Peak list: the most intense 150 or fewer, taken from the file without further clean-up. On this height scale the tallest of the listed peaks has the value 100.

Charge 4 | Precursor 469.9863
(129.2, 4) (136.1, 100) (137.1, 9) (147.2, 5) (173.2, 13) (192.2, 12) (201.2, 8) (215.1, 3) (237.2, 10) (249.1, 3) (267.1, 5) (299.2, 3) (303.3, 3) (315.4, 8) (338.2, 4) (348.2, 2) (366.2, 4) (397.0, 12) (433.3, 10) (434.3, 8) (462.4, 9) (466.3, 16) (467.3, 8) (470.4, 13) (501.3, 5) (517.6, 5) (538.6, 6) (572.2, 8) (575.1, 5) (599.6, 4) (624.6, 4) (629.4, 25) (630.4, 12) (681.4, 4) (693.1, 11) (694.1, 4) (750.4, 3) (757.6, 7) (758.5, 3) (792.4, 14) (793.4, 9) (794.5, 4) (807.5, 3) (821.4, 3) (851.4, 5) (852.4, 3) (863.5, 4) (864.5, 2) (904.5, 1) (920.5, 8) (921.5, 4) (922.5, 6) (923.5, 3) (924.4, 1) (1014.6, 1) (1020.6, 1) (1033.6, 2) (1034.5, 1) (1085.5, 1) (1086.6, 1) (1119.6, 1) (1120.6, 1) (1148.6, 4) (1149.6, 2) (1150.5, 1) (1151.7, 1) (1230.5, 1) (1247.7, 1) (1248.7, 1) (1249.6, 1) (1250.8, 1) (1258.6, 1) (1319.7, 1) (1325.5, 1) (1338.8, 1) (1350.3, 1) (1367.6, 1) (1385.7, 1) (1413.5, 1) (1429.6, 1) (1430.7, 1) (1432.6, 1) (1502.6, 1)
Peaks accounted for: 136.1 -> imm(Y), 629.4 -> y4, 466.3 -> y3, 792.4 -> y5, 397.0 -> y5^2, 693.1 -> y11^2, 237.2 -> a2, 462.4 -> y11^3, 793.4 -> y5 isotope, 920.5 -> y7, 315.4 -> y4^2, 757.6 -> y12^2, 575.1 -> y9^2, 147.2 -> y1, 517.6 -> y8^2, 624.6 -> y10^2, 921.5 -> y7 isotope, 863.5 -> y6, 129.2 -> y1-18, 1148.6 -> y9, 303.3 -> y2, 1149.6 -> y9 isotope, 864.5 -> y6 isotope, 1033.6 -> y8, 1085.5 -> b10, 1014.6 -> b9, 1247.7 -> y10, 1086.6 -> b10 isotope, 1034.5 -> y8 isotope
Top candidate: YTVEHVDLGAYYYRK 99%
Modifications: none | Calculated monoisotopic mass: 1875.9155 Da | Explained intensity: 59% | Bond coverage: 12 of 14 | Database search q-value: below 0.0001 | Species: Mus musculus | Neutral mass: 1875.916 Da

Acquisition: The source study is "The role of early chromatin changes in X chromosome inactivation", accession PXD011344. The origin of the sample is Mus musculus. Nuclear extracts, anti-FLAG M2 magnetic bead IP, on-bead trypsin/LysC digestion, C18 StageTip desalting; nano-LC on 50 cm C18 column, 100 min gradient, Orbitrap Fusion with HCD fragmentation and ion trap MS2; label-free quantification. Sample details: strain: TX1072 female embryonic stem cell line or derived clone; material: embryonic stem cell nuclear extract; extract: anti-FLAG immunoprecipitation, on-bead digest. Proteins were subjected to digestion with trypsin. Spectra from Orbitrap Fusion, fragmentation method HCD. The fragment scans are low resolution (about ±0.5 m/z).